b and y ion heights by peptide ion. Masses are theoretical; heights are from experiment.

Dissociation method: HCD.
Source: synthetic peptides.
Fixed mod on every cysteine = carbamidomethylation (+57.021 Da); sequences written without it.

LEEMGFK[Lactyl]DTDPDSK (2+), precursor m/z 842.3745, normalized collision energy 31
[147.113,19] (y1)
[234.145,40] (y2)
[243.134,73] (b2)
[349.172,9] (y3)
[372.177,46] (b3)
[446.225,100] (y4)
[454.215,1] (b7^2)
[489.225,3] (y8^2)
[503.217,3] (b4)
[560.238,6] (b5)
[561.251,8] (y5)
[562.759,2] (y9^2)
[591.270,3] (y10^2)
[656.790,2] (y11^2)
[662.299,18] (y6)
[707.307,2] (b6)
[769.322,1] (b13^2)
[777.326,23] (y7)
[907.423,1] (b7)
[977.442,30] (y8)
[1022.450,1] (b8)
[1123.498,1] (b9)
[1124.511,8] (y9)
[1181.532,41] (y10)
[1238.525,1] (b10)
[1312.573,12] (y11)
[1441.615,9] (y12)
[1450.604,1] (b12)
[1570.658,1] (y13)

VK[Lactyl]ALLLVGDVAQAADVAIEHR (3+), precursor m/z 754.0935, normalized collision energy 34
[175.119,53] (y1)
[300.192,66] (b2)
[312.178,39] (y2)
[362.709,9] (y6^2)
[371.229,71] (b3)
[405.278,19] (b7^2)
[441.220,24] (y3)
[484.313,27] (b4)
[597.397,36] (b5)
[625.342,43] (y5)
[640.341,9] (y12^2)
[710.481,47] (b6)
[724.410,50] (y6)
[726.365,18] (y14^2)
[775.900,12] (y15^2)
[809.549,16] (b7)
[839.437,38] (y7)
[910.474,92] (y8)
[981.511,100] (y9)
[981.598,17] (b9)
[1109.570,49] (y10)
[1180.607,83] (y11)
[1279.675,10] (y12)
[1451.724,56] (y14)
[1550.792,21] (y15)

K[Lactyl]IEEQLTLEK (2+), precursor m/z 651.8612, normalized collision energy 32
[147.113,21] (y1)
[276.155,13] (y2)
[314.207,27] (b2)
[389.239,17] (y3)
[407.221,1] (b6^2)
[443.250,11] (b3)
[457.745,1] (b7^2)
[490.287,21] (y4)
[572.293,6] (b4)
[603.371,10] (y5)
[700.351,6] (b5)
[731.430,9] (y6)
[813.435,2] (b6)
[860.472,14] (y7)
[914.483,1] (b7)
[989.515,100] (y8)
[1027.567,1] (b8)
[1102.599,21] (y9)
[1156.610,1] (b9)

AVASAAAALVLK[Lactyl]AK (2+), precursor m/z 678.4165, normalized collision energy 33
[147.113,10] (y1)
[171.113,93] (b2)
[218.150,17] (y2)
[242.150,34] (b3)
[329.182,18] (b4)
[400.219,16] (b5)
[418.266,61] (y3)
[471.256,16] (b6)
[531.350,58] (y4)
[542.293,13] (b7)
[613.330,9] (b8)
[630.419,49] (y5)
[726.414,6] (b9)
[743.503,61] (y6)
[814.540,88] (y7)
[825.483,3] (b10)
[885.577,100] (y8)
[956.614,98] (y9)
[1027.651,40] (y10)
[1114.683,52] (y11)
[1185.720,59] (y12)

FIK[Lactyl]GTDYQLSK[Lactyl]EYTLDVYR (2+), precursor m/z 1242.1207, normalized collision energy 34
[175.119,46] (y1)
[338.182,24] (y2)
[437.251,91] (y3)
[461.276,34] (b3)
[552.278,36] (y4)
[665.362,11] (y5)
[766.409,36] (y6)
[929.473,50] (y7)
[1058.515,42] (y8)
[1258.631,37] (y9)
[1345.663,100] (y10)
[1458.747,55] (y11)
[1586.806,24] (y12)
[1749.869,22] (y13)
[1864.896,8] (y14)
[1965.944,7] (y15)

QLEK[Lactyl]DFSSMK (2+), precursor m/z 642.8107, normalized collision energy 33
[147.113,49] (y1)
[242.150,10] (b2)
[278.153,33] (y2)
[365.185,40] (y3)
[371.193,9] (b3)
[452.217,52] (y4)
[457.718,6] (y7^2)
[599.286,63] (y5)
[714.313,100] (y6)
[914.429,54] (y7)
[1043.471,81] (y8)
[1156.555,10] (y9)

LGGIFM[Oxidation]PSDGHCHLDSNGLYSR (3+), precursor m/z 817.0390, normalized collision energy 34
[171.113,24] (b2)
[175.119,31] (y1)
[228.134,98] (b3)
[262.151,11] (y2)
[341.218,15] (b4)
[425.214,15] (y3)
[488.287,6] (b5)
[538.298,5] (y4)
[581.286,5] (y10^2)
[595.320,13] (y5)
[635.322,9] (b6)
[709.363,12] (y6)
[758.341,15] (y13^2)
[796.395,100] (y7)
[911.422,72] (y8)
[927.898,36] (b17^2)
[1024.506,60] (y9)
[1161.565,64] (y10)
[1515.676,7] (y13)